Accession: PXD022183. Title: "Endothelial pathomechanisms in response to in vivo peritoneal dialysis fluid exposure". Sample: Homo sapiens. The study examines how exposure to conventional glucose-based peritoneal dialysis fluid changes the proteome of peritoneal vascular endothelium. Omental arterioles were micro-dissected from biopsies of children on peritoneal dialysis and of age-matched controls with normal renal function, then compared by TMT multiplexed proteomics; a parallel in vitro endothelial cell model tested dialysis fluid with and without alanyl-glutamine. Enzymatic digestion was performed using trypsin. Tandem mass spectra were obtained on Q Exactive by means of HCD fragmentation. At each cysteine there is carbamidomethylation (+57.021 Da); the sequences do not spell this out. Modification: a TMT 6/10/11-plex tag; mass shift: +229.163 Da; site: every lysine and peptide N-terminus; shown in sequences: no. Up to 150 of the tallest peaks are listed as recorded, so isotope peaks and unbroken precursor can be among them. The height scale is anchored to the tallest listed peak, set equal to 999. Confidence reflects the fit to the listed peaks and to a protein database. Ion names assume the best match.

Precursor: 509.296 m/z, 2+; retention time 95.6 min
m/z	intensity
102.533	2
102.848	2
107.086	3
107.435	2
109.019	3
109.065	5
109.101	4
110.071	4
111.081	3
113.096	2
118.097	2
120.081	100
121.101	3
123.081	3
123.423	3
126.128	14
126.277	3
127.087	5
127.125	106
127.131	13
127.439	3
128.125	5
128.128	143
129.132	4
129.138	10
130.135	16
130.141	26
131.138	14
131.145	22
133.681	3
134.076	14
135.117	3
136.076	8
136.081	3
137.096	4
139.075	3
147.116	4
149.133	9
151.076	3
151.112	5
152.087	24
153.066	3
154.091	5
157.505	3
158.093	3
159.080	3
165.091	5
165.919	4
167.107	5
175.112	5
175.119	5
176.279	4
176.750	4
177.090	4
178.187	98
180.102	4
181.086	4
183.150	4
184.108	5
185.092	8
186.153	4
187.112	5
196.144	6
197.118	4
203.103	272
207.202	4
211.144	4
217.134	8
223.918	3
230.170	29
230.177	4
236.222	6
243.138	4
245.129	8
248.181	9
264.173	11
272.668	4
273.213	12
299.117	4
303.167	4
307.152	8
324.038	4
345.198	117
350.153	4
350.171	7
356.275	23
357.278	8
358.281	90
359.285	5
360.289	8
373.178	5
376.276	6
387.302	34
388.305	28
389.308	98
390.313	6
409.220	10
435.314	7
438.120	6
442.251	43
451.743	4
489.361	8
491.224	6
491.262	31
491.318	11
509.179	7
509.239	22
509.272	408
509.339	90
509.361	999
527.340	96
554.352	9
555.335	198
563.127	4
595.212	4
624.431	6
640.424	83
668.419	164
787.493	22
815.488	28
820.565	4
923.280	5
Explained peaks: 120.081 (Imm-F), 126.128 (reporter ion), 127.125 (reporter ion), 127.131 (reporter ion), 128.125 (reporter ion), 128.128 (reporter ion), 129.132 (reporter ion), 129.138 (reporter ion), 130.135 (reporter ion), 130.141 (reporter ion), 131.138 (reporter ion), 131.145 (reporter ion), 183.150 (int(PI-CO)), 185.092 (y2-H2O), 203.103 (y2), 211.144 (int(PI)), 217.134 (int(FP-CO)), 230.170 (cleaved tag), 245.129 (int(FP)), 345.198 (b1), 350.171 (y3), 442.251 (b2), 527.340 (a3), 555.335 (b3), 640.424 (a4), 668.419 (b4), 787.493 (a5), 815.488 (b5)
Peptide: DPILFPS
Estimated confidence: strong
PTMs: only the fixed ones
Bond coverage: 5 of 6
Protein: Catalase (CAT, P04040)
Measured neutral mass: 1016.577 Da